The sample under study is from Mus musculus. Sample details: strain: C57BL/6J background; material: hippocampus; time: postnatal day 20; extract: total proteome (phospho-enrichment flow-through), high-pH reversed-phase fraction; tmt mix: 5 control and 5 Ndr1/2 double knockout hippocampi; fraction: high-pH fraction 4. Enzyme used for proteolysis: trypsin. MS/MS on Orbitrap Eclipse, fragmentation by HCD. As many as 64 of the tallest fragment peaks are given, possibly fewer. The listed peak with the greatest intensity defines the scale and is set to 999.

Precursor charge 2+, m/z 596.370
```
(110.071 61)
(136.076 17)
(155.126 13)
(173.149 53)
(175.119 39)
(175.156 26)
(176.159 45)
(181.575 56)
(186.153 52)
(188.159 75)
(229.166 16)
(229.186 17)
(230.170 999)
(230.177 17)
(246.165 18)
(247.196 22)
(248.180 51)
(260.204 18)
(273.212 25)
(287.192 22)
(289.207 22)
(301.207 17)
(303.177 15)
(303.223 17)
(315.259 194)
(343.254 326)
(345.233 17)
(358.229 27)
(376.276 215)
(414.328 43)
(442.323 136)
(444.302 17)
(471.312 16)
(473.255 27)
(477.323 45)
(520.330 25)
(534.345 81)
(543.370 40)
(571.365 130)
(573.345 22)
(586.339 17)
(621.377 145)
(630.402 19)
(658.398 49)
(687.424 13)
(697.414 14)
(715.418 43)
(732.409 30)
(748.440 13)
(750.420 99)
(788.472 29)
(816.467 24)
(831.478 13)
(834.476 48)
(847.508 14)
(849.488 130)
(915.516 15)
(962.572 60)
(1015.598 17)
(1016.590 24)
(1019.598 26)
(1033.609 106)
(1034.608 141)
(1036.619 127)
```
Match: [+229.1629]-LVESGTK[+229.1629] - almost certain, 99%
Modified residues: a TMT 6/10/11-plex tag on the N-terminus and a TMT 6/10/11-plex tag on K7 | Molecular formula: C47[13C]8H96N10[15N]2O16 | Monoisotopic mass: 1190.7276 Da | Explained intensity: 66% | Bonds covered: 6 of 6 | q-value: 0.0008 | Source protein: Engulfment and cell motility protein 2 (Elmo2, Q8BHL5) | Location: 132-138 | Neutral mass: 1190.725 Da
Peak labels: 230.17 [intact tag], 343.25 [b1], 376.28 [y1], 315.26 [a1], 621.38 [y4], 442.32 [b2], 849.49 [y6], 571.37 [b3], 750.42 [y5], 534.35 [y3], 658.40 [b4], 477.32 [y2], 715.42 [b5], 414.33 [a2], 543.37 [a3], 732.41 [y5-H2O], 788.47 [a6], 816.47 [b6], 630.40 [a4], 697.41 [b5-H2O], 687.42 [a5], 831.48 [y6-H2O]